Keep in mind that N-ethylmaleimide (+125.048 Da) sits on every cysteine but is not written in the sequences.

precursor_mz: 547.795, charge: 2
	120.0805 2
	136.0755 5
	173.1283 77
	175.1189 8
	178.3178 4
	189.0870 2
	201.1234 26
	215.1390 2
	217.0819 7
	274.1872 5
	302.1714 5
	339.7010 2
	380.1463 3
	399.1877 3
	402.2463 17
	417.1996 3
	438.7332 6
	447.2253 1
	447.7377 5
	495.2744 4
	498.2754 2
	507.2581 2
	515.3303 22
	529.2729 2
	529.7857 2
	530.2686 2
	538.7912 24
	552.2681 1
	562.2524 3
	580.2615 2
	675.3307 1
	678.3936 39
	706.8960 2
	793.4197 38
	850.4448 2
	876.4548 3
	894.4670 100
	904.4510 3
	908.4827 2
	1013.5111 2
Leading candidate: SLTDYIQVR - 99%
PTMs: none | Calculated monoisotopic mass: 1093.5768 Da | Matched intensity: 94% | Bonds covered: 7 of 8 | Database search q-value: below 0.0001 | Observed mass: 1093.575 Da | Cleavage: one end was not made by the enzyme | Order taken from the database: S1-L2
Annotation: 136.0755 -> Imm-Y; 173.1283 -> a2+; 175.1189 -> y1+; 189.0870 -> TD-CO internal; 201.1234 -> b2+; 215.1390 -> LT internal; 217.0819 -> TD internal; 274.1872 -> y2+; 302.1714 -> b3+; 339.7010 -> y5++; 380.1463 -> TDY internal; 399.1877 -> b4-H2O+; 402.2463 -> y3+; 417.1996 -> b4+; 438.7332 -> y7-H2O++; 447.7377 -> y7++; 495.2744 -> y8-H2O++; 515.3303 -> y4+; 538.7912 -> prec-H2O++; 552.2681 -> a5+; 562.2524 -> b5-H2O+; 580.2615 -> b5+; 675.3307 -> b6-H2O+; 678.3936 -> y5+; 793.4197 -> y6+; 876.4548 -> y7-H2O+; 894.4670 -> y7+

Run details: Species listed for the study: Yarrowia lipolytica and Rhodotorula toruloides. Sample details: strain: IFO0880; material: cells; method: label-free data-dependent acquisition, Orbitrap Fusion Lumos. Proteins were cut into peptides with trypsin. Fragmentation type: HCD.